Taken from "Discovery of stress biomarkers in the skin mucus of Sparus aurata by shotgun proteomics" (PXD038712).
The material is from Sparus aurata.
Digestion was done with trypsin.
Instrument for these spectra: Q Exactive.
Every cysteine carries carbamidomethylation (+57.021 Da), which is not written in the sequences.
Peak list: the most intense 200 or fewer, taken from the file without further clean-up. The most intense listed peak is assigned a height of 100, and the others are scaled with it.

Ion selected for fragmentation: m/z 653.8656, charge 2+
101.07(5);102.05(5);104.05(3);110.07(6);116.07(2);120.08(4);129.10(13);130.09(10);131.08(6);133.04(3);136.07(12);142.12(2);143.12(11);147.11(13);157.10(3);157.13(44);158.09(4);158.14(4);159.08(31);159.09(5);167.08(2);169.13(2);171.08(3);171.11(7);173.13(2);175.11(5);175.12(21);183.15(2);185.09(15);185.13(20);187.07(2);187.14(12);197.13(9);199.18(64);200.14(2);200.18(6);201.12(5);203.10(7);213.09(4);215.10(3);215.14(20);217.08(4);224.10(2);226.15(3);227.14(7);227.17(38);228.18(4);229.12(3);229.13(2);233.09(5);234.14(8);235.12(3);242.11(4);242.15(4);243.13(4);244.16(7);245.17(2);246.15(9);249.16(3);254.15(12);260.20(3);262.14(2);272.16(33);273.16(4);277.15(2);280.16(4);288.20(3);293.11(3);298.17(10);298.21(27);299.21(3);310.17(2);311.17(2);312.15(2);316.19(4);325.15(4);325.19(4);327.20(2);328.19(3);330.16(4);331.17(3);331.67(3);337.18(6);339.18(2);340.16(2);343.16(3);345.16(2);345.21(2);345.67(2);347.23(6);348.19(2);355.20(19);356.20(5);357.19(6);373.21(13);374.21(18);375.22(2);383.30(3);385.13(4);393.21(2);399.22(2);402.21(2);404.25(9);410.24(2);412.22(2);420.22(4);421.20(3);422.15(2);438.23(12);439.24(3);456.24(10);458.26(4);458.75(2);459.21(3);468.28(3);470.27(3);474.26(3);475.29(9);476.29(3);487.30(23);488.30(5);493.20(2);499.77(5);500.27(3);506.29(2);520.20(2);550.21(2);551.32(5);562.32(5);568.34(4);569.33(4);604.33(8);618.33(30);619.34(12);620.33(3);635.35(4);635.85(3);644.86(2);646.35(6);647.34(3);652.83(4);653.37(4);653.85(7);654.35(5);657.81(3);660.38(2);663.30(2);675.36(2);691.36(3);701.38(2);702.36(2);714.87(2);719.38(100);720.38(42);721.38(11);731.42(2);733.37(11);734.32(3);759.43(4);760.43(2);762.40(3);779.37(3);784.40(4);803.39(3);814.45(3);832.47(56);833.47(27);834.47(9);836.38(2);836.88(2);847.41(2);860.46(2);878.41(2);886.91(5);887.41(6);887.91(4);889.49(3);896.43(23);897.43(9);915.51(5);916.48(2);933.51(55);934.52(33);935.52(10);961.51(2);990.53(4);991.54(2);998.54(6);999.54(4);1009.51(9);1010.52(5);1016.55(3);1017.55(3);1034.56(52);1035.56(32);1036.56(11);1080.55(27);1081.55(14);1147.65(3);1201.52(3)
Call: LIALYEEAGISK
Confidence: almost certain, 99%
Precursor mass error: -1.0 ppm
Cleavages seen: 10 of 11
From protein: Transaldolase (TALDO1, A0A671TRA6)
Precursor neutral mass: 1305.717 Da
What each peak is: 199.18 a2, 227.17 b2, 298.21 b3, 1080.55 y10, 896.43 y8, 1081.55 y10 isotope, 147.11 y1, 129.10 y1-H2O, 136.07 imm(Y), 733.37 y7, 130.09 y1-NH3, 404.25 y4, 475.29 y5, 1009.51 y9, 897.43 y8 isotope, 604.33 y6, 234.14 y2, 347.23 y3, 200.18 a2 isotope, 102.05 imm(E), 1010.52 y9 isotope, 458.26 y5-NH3, 242.15 internal AGI, 228.18 b2 isotope, 299.21 b3 isotope, 476.29 y5 isotope, 644.86 parent-H2O²⁺, 348.19 internal ALY, 422.15 internal YEE
Probably mixed in: TGLTTLTMIQAR/2 at m/z 653.36, with 159.08 b2, 175.12 y1, 246.15 y2, 272.16 b3, 373.21 b4, 374.21 y3, 487.30 y4, 618.33 y5, 719.38 y6, 832.47 y7, 933.51 y8, 1034.56 y9, 1147.65 y10